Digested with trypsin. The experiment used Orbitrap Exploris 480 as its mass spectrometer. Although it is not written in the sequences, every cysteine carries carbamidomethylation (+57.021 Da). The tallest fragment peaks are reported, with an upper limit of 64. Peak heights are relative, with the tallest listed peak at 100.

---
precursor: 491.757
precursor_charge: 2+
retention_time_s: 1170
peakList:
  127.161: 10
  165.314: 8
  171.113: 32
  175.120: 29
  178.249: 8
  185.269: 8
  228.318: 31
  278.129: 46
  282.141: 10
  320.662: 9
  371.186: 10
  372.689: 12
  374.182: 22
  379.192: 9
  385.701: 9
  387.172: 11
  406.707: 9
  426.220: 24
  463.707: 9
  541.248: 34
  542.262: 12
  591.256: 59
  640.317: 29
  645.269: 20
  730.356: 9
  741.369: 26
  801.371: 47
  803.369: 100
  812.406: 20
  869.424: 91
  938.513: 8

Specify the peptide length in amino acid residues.
A total of 9 residues.

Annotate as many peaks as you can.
{"869.424": "y8+", "541.248": "y4+", "171.113": "b2+", "640.317": "y5+", "175.120": "y1+", "741.369": "y6+", "426.220": "y3+", "812.406": "y7+", "371.186": "y6++", "406.707": "y7++", "320.662": "y5++"}

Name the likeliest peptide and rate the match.
IGATVDNHR
Certainty: very high

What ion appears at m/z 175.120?
m/z 175.120 represents y1+, namely the last residue (R), charge 1+.